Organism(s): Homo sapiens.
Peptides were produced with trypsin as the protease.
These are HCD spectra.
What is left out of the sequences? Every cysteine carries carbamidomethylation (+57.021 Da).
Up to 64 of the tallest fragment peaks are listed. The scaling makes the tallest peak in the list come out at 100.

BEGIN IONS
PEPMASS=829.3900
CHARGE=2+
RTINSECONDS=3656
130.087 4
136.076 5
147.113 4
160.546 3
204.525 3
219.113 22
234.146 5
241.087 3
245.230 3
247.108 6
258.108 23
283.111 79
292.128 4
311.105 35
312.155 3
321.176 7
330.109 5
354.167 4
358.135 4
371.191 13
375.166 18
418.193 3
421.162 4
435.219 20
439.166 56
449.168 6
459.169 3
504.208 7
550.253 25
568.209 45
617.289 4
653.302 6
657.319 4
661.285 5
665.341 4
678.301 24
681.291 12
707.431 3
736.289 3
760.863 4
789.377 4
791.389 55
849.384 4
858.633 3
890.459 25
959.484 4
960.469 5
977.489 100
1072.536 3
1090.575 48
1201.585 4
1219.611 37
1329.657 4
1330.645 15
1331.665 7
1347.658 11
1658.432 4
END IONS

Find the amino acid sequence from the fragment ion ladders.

Precursor: m/z 829.3900; charge: 2+; neutral mass: 1656.765 Da.

y-ion series, C-terminus onward, starting at 19.018 (water plus a proton):
y1 147.113: +128.095 = K
y2 234.146: +87.033 = S
y3 321.176: +87.030 = S
y4 435.219: +114.043 = N
y5 550.253: +115.034 = D
y6 678.301: +128.048 = Q
y7 791.389: +113.088 = L/I
y8 890.459: +99.070 = V
y9 977.489: +87.030 = S
y10 1090.575: +113.086 = L/I
y11 1219.611: +129.036 = E
y12 1347.658: +128.047 = Q
Going from the last y ion to the whole peptide (MH+): 310.11 = a gap, perhaps F + Y, or M(+15.99) + Y

The b-ion series, read from the N-terminus, with a start of 1.007 (one proton):
b2 311.105: +310.098 = a gap, perhaps M(+15.99) + Y
b3 439.166: +128.061 = Q
b4 568.209: +129.043 = E
b5 681.291: +113.082 = L/I

Reading, N- to C-terminus: <gap 310.098>QELSVLQDNSSK (unresolved stretches are given as masses). L stands for leucine or isoleucine, which have the same mass.

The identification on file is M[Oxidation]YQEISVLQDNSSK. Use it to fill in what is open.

310.098 = M[Oxidation]Y (calculated 310.099)
Whole peptide: calculated 1656.767 Da, measured 1656.765.

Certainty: near certain
Ion assignments:
ion	m/z
y9	977.489
a2	283.111
b3	439.166
y7	791.389
y10	1090.575
b4	568.209
y11	1219.611
b2	311.105
y8	890.459
y5	550.253
y6	678.301
internal QE	258.108
y4	435.219
b3-CH4SO	375.166
y12-NH3	1330.645
internal QEI	371.191
b5	681.291
y12	1347.658
b4-CH4SO	504.208
y3	321.176
b2-CH4SO	247.108
y6-NH3	661.285
immonium Y	136.076
y9-NH3	960.469
y2	234.146
y12-H2O	1329.657
y1	147.113
y1-NH3	130.087
b7-H2O	849.384
b5-CH4SO	617.289
y9-H2O	959.484
internal QDN	358.135
internal YQ	292.128
y12-H2O 2+	665.341
y4-NH3	418.193